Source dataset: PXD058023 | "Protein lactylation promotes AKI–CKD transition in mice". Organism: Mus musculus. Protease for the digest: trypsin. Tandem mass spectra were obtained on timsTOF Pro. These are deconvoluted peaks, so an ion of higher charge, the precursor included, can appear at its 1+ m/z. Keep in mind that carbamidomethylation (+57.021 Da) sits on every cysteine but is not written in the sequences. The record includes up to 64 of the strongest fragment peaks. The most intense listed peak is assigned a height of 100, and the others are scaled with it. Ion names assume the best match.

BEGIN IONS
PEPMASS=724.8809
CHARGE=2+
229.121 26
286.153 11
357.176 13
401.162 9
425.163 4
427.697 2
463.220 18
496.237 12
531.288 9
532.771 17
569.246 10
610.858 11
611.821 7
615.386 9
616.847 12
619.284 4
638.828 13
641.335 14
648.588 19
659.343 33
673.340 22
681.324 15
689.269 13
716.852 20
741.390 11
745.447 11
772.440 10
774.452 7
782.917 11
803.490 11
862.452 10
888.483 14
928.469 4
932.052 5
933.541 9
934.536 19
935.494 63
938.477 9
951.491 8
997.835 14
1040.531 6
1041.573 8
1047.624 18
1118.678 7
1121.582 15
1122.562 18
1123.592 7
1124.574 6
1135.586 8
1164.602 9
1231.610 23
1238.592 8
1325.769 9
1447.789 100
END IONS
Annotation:
| m/z | ion |
|---|---|
| 531.288 | y4 |
| 659.343 | y5 +Q |
| 772.440 | y6 +I |
| 935.494 | y7 +Y |
| 1121.582 | y8 +W |
| 229.121 | b2 +VE |
| 286.153 | y2-NH3 |
| 641.335 | y5-H2O |
| 357.176 | internal-IQD |
Candidate peptides:
- VEVWYIQDLQR | 99%
Chemical formula: C67H101N17O19 | Calculated monoisotopic mass: 1447.7460 Da | Error: +0.9 ppm | Share of listed intensity explained: 25% | Bond coverage: 6 of 10 | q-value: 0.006 | From protein: Villin-like protein (Vill, Q91YD6) | Species: Mus musculus | Precursor neutral mass: 1447.747 Da